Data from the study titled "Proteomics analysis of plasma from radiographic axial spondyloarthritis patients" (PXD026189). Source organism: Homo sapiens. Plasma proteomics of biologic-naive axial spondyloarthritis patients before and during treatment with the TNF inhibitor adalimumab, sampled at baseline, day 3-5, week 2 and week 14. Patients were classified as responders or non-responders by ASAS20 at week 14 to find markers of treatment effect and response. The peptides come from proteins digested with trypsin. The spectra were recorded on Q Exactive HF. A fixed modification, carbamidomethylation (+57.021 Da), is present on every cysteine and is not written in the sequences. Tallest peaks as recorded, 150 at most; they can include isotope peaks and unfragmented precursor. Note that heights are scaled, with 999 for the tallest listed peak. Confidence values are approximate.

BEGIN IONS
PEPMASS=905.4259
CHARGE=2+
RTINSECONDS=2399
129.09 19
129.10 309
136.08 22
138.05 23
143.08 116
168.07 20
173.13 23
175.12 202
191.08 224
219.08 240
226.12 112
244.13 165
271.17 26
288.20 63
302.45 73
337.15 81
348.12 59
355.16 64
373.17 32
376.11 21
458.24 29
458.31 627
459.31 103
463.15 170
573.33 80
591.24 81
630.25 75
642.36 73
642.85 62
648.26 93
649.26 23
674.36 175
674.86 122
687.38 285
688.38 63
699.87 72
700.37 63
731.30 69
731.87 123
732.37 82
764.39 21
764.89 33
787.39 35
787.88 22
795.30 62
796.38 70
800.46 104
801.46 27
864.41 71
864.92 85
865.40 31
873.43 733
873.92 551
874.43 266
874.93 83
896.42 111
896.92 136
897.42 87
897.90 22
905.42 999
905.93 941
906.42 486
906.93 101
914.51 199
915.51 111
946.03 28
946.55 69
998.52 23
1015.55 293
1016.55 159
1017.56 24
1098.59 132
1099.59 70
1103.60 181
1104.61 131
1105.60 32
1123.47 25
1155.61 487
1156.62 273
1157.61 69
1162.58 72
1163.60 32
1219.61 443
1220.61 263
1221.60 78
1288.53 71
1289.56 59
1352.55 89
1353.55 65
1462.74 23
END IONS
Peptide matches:
1. SMEDKGM[Oxidation]TNINDGLLR [confident]
PTMs: oxidation on M7; Matched intensity: 87%; Source protein: Inter-alpha-trypsin inhibitor heavy chain H3 (ITIH3, Q06033); Residues the ladder does not order: S1-M2, G13-L14
Labelled peaks: 175.12 is y_1, 191.08 is a_2, 219.08 is b_2, 244.13 is internal-DK, 271.17 is y_2-NH3, 288.20 is y_2, 348.12 is b_3, 355.16 is internal-EDK-H2O, 373.17 is internal-EDK, 376.11 is internal-MED, 458.31 is y_4, 459.31 is y_4 M+1, 463.15 is b_4, 573.33 is y_5, 591.24 is b_5, 630.25 is b_6-H2O, 642.36 is y_12-CH4SO^2, 642.85 is y_12-CH4SO^2 M+1, 648.26 is b_6, 649.26 is b_6 M+1, 674.36 is y_12^2, 674.86 is y_12^2 M+1, 687.38 is y_6, 688.38 is y_6 M+1, 699.87 is y_13-CH4SO^2, 700.37 is y_13-CH4SO^2 M+1, 731.30 is b_7-CH4SO, 731.87 is y_13^2, 732.37 is y_13^2 M+1, 764.39 is y_14-CH4SO^2, 764.89 is y_14-CH4SO^2 M+1, 787.39 is y_14-H2O^2, 795.30 is b_7, 796.38 is y_14^2, 800.46 is y_7, 801.46 is y_7 M+1, 873.43 is precursor-CH4SO^2, 873.92 is precursor-CH4SO^2 M+1, 874.43 is precursor-CH4SO^2 M+2, 874.93 is precursor-CH4SO^2 M+3, 896.42 is precursor-H2O^2, 896.92 is precursor-NH3^2, 897.42 is precursor-NH3^2 M+1, 905.42 is precursor^2, 905.93 is precursor^2 M+1, 906.42 is precursor^2 M+2, 906.93 is precursor^2 M+3, 914.51 is y_8, 915.51 is y_8 M+1, 998.52 is y_9-NH3, 1015.55 is y_9, 1016.55 is y_9 M+1, 1017.56 is y_9 M+2, 1098.59 is y_10-CH4SO, 1099.59 is y_10-CH4SO M+1, 1123.47 is b_10, 1155.61 is y_11-CH4SO, 1156.62 is y_11-CH4SO M+1, 1162.58 is y_10, 1219.61 is y_11, 1220.61 is y_11 M+1, 1221.60 is y_11 M+2, 1352.55 is b_12, 1353.55 is b_12 M+1, 1462.74 is y_13